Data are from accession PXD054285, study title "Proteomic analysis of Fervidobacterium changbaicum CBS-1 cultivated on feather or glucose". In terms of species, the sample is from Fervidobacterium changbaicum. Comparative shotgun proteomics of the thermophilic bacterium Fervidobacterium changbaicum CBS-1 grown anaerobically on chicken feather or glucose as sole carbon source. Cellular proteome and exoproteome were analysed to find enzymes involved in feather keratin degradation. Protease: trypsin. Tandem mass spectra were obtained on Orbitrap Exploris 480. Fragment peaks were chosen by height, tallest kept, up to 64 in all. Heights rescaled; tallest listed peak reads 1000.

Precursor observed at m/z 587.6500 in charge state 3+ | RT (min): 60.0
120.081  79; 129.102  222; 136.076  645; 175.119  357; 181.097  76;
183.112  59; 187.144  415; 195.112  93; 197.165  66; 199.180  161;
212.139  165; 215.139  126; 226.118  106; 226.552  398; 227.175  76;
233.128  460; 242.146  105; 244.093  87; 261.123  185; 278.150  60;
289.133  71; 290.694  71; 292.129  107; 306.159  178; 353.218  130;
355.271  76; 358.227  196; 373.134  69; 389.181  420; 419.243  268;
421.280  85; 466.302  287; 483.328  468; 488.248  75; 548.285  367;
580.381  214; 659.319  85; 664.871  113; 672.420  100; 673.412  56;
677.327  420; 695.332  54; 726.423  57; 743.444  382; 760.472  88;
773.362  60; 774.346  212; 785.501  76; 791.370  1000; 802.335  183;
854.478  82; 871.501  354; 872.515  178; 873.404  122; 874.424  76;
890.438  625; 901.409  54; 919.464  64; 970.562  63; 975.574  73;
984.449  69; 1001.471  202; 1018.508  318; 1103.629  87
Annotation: {"imm Y": 136.076, "y1": 175.119, "internal LL-28": 199.180, "internal QP": 226.118, "internal LL": 227.175, "internal PY-28": 233.128, "internal NE": 244.093, "internal PY": 261.123, "y2-17": 289.133, "b5^2+": 290.694, "internal YQ": 292.129, "y2": 306.159, "b3": 355.271, "internal NEE": 373.134, "internal QPY": 389.181, "y3": 419.243, "b4-17": 466.302, "b4": 483.328, "internal PYQV": 488.248, "y4": 548.285, "b5": 580.381, "y5-18": 659.319, "y5": 677.327, "y11-17^2+": 695.332, "b6-17": 726.423, "b6": 743.444, "y6-18": 773.362, "y6-17": 774.346, "y6": 791.370, "b7-17": 854.478, "b7": 871.501, "y7-17": 873.404, "y7": 890.438, "b8": 970.562, "y8-17": 1001.471}
Suggested sequence: KLLQPYQVNEELMR (secure, 99%)
Modified residues: none
Elemental formula: C78H129N21O23S
Precursor error: -0.5 ppm
Protein: Ornithine carbamoyltransferase (argF, A0ABX5QQI8)
Protein positions: 247-260
Species: Fervidobacterium changbaicum
Stretches of unproven order: K1-L3